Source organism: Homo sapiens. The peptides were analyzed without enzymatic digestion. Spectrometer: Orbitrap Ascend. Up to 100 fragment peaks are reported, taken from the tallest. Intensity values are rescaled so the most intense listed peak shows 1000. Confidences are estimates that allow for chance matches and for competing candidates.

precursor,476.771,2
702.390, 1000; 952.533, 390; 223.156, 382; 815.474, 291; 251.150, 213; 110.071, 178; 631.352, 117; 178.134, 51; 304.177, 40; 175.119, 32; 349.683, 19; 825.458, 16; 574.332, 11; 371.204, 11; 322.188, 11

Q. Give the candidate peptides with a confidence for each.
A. HIAGSVNVR (99%)

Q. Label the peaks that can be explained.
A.
- 702.390: y7
- 952.533: parent
- 223.156: a2
- 815.474: y8
- 251.150: b2
- 110.071: imm H
- 631.352: y6
- 304.177: b3-H2O
- 175.119: y1
- 574.332: y5
- 371.204: y3-NH3
- 322.188: b3

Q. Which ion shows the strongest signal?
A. The signal at m/z 702.390 is annotated y7: the last 7 residues (AGSVNVR), charge 1+.